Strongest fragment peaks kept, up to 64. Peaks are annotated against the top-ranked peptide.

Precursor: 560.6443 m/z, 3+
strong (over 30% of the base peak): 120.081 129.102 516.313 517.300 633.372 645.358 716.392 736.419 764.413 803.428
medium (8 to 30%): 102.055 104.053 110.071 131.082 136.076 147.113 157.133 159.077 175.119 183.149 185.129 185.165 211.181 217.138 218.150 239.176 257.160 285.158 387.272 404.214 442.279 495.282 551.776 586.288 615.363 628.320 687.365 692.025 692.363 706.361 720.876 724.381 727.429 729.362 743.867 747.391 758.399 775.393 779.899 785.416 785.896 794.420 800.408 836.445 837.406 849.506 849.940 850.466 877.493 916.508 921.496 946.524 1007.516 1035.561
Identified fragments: 175.12 y1; 387.27 y3; 516.31 y4; 645.36 y5; 716.39 y6; 803.43 y7; 916.51 y8; 633.37 b5; 764.41 b6; 877.49 b7; 1035.56 b9; 257.16 y2-NH3; 785.42 y7-H2O; 615.36 b5-H2O; 747.39 b6-NH3; 946.52 b8-H2O; 736.42 a6; 849.51 a7; 131.08 int SA-CO; 159.08 int SA; 102.06 Imm-E; 104.05 Imm-M; 136.08 Imm-Y
Peptide call: IRYLSMLSAEELVR 0.99
Error: +2.0 ppm
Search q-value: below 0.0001
Protein match: Protein serine/threonine phosphatase (Amuc_0616, B2UPH6)
Protein's organism: Akkermansia muciniphila
Precursor neutral mass: 1678.911 Da
Likely also present: GSRPMVFFANMGPLR (3+, m/z 560.62): 442.28 y4; 628.32 b6; 687.37 y6; 758.40 y7; 775.39 b7

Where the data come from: organism=Akkermansia muciniphila ATCC BAA-835. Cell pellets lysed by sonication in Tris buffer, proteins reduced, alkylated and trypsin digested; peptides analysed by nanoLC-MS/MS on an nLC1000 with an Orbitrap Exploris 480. The sample: strain: MucT (ATCC BAA-835); material: cells; medium: basal medium; treatment: vehicle control; time: 12 h. The proteins were cleaved with trypsin. Instrument = Orbitrap Exploris 480; fragmentation = HCD.